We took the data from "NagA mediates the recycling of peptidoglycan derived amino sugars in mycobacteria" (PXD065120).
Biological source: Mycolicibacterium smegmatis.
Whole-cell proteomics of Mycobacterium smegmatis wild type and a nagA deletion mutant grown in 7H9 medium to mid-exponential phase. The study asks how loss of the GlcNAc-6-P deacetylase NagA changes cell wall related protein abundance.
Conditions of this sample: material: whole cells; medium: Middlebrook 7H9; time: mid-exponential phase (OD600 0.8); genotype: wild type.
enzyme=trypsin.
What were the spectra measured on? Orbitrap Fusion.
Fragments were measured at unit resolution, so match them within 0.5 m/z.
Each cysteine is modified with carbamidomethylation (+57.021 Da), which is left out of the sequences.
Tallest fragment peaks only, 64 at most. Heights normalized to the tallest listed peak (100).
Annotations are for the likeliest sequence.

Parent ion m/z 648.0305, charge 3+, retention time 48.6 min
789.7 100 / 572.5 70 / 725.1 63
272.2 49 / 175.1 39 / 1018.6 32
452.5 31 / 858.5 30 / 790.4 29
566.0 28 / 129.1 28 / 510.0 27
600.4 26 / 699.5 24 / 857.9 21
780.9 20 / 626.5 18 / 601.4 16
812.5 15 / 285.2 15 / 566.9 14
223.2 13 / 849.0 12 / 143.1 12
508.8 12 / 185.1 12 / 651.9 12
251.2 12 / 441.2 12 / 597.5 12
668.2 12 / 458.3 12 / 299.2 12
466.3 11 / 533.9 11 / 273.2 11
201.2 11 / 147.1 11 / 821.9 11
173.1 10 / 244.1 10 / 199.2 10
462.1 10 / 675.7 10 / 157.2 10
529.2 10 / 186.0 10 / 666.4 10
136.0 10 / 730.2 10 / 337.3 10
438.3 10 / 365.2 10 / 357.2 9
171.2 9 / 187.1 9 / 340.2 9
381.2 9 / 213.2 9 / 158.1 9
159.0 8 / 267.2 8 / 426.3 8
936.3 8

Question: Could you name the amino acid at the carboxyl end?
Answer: Arginine, i.e. R.

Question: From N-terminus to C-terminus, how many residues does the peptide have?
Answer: It has 18 residues.

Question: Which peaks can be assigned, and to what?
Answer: 175.1 y1 +R | 458.3 y3 +PW | 529.2 y4 +A | 600.4 y5 +A | 699.5 y6 +V | 812.5 y7 +I | 597.5 y11++ | 675.7 y12++ +R | 725.1 y13++ +V | 789.7 y14++ +E | 857.9 y15++ +H | 572.5 y15+++ | 936.3 y17++ +GV | 129.1 b2 +AG | 365.2 b4 +VH | 452.5 b9++ | 566.0 b11++ +VQ | 157.2 y1-H2O | 441.2 y3-NH3 | 337.3 a4

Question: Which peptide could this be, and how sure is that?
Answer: AGVHEVRPGVQIVAAPWR (confidence 99%)

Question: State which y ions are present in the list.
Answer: y1, y3, y4, y5, y6, y7, y11, y12, y13, y14, y15 and y17.

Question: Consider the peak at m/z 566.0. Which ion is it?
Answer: At m/z 566.0: b11++, corresponding to the first 11 residues (AGVHEVRPGVQ), charge 2+.

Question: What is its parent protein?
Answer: Nuclease SbcCD subunit D (MSMEG_5004, A0R267), residues 115 to 132.